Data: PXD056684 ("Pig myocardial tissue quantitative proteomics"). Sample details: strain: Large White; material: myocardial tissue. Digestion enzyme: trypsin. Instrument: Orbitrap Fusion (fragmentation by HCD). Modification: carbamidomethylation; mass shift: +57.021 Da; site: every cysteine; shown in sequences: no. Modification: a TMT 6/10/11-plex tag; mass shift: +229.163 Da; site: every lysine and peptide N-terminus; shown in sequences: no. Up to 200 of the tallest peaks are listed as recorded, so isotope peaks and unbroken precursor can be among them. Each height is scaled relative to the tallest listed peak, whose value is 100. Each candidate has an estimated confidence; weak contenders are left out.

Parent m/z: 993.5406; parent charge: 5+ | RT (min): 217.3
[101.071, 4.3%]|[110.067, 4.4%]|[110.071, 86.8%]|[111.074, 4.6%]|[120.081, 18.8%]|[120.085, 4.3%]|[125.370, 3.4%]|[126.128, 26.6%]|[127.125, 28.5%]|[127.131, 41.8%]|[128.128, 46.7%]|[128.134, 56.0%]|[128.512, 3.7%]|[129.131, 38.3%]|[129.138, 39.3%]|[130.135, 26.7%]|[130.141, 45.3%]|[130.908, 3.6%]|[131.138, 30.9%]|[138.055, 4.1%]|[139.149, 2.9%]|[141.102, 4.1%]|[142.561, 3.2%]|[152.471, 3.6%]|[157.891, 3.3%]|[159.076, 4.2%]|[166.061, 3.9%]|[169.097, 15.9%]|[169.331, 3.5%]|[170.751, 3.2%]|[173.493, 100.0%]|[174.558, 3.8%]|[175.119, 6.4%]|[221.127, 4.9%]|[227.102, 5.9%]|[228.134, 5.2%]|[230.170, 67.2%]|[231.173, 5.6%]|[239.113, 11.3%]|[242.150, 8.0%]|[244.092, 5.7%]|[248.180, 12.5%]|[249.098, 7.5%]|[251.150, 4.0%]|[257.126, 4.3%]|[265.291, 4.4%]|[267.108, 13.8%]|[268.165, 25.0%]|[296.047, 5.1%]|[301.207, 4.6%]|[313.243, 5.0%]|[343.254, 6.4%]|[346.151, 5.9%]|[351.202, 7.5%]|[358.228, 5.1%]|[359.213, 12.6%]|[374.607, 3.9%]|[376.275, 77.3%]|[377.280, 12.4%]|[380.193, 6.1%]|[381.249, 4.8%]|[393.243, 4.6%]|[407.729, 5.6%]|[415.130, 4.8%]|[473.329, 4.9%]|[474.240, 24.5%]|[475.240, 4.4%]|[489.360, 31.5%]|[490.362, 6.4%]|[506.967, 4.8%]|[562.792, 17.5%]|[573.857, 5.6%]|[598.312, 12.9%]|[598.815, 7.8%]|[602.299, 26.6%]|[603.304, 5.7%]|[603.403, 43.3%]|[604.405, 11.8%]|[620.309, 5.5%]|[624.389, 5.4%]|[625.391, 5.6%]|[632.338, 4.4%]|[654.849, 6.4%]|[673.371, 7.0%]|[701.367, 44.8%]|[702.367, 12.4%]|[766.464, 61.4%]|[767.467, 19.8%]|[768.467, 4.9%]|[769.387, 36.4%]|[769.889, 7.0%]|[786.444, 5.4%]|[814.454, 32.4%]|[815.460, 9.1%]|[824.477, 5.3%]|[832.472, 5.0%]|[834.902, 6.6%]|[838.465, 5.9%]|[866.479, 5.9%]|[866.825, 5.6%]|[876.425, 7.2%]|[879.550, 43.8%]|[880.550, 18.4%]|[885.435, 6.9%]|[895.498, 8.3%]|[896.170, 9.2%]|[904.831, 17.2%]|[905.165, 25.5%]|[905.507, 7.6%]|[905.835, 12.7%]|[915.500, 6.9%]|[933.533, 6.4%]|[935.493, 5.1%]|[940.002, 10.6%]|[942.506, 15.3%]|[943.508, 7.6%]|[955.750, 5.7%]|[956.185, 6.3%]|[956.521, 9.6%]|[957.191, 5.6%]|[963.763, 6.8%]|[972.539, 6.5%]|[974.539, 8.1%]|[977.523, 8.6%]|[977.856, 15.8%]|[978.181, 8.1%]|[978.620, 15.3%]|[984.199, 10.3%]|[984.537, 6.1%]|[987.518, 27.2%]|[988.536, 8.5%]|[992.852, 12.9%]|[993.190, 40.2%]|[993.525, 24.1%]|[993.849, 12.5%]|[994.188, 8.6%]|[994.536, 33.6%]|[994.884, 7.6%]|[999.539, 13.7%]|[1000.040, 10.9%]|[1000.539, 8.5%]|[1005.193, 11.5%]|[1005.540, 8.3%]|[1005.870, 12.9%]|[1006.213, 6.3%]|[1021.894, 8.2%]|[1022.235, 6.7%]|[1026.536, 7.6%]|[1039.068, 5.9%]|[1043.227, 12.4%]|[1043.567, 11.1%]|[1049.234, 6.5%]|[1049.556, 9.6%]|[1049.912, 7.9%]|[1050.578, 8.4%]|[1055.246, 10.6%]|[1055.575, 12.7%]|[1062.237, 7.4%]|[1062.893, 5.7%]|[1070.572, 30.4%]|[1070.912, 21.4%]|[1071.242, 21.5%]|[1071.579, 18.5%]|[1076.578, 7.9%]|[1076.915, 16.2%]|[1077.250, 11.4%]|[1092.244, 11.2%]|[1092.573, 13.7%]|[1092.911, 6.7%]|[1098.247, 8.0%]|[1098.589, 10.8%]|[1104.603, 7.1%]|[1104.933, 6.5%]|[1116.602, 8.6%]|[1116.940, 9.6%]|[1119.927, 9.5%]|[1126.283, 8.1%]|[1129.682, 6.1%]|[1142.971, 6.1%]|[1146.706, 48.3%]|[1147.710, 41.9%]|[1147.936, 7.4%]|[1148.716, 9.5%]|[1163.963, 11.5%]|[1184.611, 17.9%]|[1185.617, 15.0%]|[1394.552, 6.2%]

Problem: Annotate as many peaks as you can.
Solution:
376.28  y1 +K
489.36  y2 +L
603.40  y3 +N
766.46  y4 +Y
879.55  y5 +L
978.62  y6 +V
1146.71  y8 +PA
573.86  y8^2
359.21  b1 +E
474.24  b2 +D
602.30  b3 +Q
701.37  b4 +V
814.45  b5 +L
942.51  b6 +Q
1070.57  b7 +Q
1184.61  b8 +N
999.54  b13^2
904.83  b17^3
977.52  b19^3 +M(+15.99)A
1026.54  b20^3 +M(+15.99)
1129.68  y8-NH3
673.37  a4
141.10  internal PA-CO
169.10  internal PA
227.10  internal EP
228.13  internal QV
239.11  internal HE-CO
242.15  internal LQ
244.09  internal DQ
249.10  internal HE-H2O
251.15  internal LH
257.13  internal QQ
267.11  internal HE
268.17  internal PAV
380.19  internal LHE
381.25  internal PAVL
101.07  imm(Q)
110.07  imm(H)
120.08  imm(F)
230.17  whole tag
126.13  reporter
127.13  reporter
127.13  reporter
128.13  reporter
128.13  reporter
129.13  reporter
129.14  reporter
130.14  reporter
130.14  reporter
131.14  reporter
111.07  imm(H)+i
231.17  whole tag+i
377.28  y1+i
475.24  b2+i
490.36  y2+i
603.30  b3+i
604.41  y3+i
702.37  b4+i
767.47  y4+i
768.47  y4+2i
815.46  b5+i
880.55  y5+i
905.17  b17^3+i
905.51  b17^3+2i
905.84  b17^3+3i
943.51  b6+i
977.86  b19^3+i
978.18  b19^3+2i
1000.04  b13^2+i
1000.54  b13^2+2i
1071.58  b7+i
1147.71  y8+i
1148.72  y8+2i
1185.62  b8+i

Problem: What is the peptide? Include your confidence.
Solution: EDQVLQQNPPKFDKIEDM(+15.99)AM(+15.99)LTFLHEPAVLYNLK, high, 98%

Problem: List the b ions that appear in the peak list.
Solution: b1, b2, b3, b4, b5, b6, b7, b8, b13, b17, b19 and b20.